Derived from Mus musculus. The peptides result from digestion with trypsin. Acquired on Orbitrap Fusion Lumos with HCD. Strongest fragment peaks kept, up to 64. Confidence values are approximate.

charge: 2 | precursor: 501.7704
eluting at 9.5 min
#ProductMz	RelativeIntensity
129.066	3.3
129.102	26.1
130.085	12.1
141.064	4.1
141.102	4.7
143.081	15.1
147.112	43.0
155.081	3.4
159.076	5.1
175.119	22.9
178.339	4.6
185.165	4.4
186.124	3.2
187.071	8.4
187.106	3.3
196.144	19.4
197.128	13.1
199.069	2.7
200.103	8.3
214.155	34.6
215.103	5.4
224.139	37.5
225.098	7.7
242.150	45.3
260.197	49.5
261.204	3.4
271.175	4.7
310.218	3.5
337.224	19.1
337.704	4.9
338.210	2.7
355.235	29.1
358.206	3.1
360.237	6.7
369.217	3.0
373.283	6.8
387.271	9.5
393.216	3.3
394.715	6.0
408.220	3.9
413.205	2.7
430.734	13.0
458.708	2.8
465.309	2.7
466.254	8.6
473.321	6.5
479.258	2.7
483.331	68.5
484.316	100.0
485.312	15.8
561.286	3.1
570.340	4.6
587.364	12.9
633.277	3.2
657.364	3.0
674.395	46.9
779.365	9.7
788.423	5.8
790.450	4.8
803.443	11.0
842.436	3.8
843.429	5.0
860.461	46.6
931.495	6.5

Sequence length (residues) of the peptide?
9 amino acid residues.

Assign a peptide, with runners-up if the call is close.
1) AAGESNLK(cam)R (prob. 90%)

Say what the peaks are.
y1 = 175.119, y2 = 360.237, y3 = 473.321, y4 = 587.364, y5 = 674.395, y5++ = 337.704, y6 = 803.443, y7 = 860.461, y7++ = 430.734, y8 = 931.495, y8++ = 466.254, b2 = 143.081, b3 = 200.103, y4-NH3 = 570.340, y5-NH3 = 657.364, y6-H2O++ = 393.216, y7-H2O = 842.436, y7-NH3 = 843.429

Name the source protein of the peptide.
Aldehyde dehydrogenase X, mitochondrial (Aldh1b1, Q9CZS1), residues 275 to 283.

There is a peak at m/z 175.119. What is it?
At m/z 175.119 the ion is y1, which denotes the last residue (R), charge 1+.

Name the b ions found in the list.
b2 and b3.

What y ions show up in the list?
y1, y2, y3, y4, y5, y6, y7 and y8.